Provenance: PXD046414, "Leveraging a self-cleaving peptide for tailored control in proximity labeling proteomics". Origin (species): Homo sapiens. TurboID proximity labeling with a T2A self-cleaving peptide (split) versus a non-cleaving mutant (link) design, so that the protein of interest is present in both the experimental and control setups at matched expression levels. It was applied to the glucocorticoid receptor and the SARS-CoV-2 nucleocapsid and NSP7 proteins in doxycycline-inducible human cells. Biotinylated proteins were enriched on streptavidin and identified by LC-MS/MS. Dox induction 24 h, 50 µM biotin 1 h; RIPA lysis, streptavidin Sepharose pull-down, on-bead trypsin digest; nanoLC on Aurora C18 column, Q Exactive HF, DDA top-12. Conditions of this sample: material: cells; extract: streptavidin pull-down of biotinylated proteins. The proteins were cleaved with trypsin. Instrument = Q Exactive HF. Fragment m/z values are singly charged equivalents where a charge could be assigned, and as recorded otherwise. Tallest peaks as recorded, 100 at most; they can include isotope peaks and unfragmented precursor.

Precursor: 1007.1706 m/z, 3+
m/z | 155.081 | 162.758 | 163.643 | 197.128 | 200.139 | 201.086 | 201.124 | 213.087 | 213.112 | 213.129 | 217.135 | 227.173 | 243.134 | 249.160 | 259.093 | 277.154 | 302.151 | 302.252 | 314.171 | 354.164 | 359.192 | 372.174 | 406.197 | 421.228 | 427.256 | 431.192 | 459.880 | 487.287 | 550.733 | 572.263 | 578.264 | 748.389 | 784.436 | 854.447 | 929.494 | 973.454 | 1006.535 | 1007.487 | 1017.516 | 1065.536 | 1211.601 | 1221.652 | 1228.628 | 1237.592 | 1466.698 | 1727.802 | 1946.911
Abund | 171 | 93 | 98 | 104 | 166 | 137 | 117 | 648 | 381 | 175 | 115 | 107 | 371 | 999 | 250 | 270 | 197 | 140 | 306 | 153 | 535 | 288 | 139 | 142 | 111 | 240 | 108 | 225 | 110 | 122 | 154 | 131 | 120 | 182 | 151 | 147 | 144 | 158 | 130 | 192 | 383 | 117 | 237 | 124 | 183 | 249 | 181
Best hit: YIEELAELIFANFNDIDNFNFKPDK
Assignment confidence: 90%
Modifications: none | Theoretical neutral mass: 3018.4651 Da | Precursor error: +8.2 ppm | Bonds covered: 9 of 24 | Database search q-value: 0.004 | Source protein: Nuclear receptor coactivator 2 (NCOA2, Q15596) | Order taken from the database: Y1-I2, E4-I9, N12-F13, N14-F19, N20-F21, P23-K25
Fragment annotation: a2 249.160 | y3 359.192 | int ELA 314.171 | int IEE 372.174 | b2 277.154 | y14 1727.802 | y4 487.287 | y12 1466.698 | int IEE-H2O 354.164 | y16++ 973.454 | b3 406.197 | y6 748.389 | b10 1221.652 | int LAEL 427.256